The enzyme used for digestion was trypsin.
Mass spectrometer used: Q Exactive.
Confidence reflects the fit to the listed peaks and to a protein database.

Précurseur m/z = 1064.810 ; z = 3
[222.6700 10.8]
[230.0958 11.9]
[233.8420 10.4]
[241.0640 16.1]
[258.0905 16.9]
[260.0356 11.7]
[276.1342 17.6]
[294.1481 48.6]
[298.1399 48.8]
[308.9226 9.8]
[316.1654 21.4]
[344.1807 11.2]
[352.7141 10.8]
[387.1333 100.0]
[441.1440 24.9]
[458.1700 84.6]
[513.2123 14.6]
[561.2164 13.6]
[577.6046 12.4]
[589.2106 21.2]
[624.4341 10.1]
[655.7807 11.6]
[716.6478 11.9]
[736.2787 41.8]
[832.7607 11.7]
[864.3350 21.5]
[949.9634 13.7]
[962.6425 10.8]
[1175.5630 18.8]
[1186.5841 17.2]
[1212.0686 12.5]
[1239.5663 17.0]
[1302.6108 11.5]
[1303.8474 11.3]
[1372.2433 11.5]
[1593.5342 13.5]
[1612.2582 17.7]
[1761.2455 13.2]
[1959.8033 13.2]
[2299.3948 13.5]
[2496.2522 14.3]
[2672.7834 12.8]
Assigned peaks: y2 +M[+15.9949]K 294.15, y10 1239.57, y23^2 1302.61, b2 +C[+57.0215]P 258.09, b3 +E 387.13, b4 +A 458.17, b5 +M 589.21, b6 +F 736.28, b7 +Q 864.34, y10-64 1175.56, a2 230.10, a5 561.22, internal-FQ 276.13, internal-PEA 298.14
Candidate sequences:
1) C[+57.0215]PEAMFQPSFLGMEASGIHETTYNSIM[+15.9949]K, probability 90%
Calculated monoisotopic mass: 3191.4072 Da
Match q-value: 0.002
Observed mass: 3191.408 Da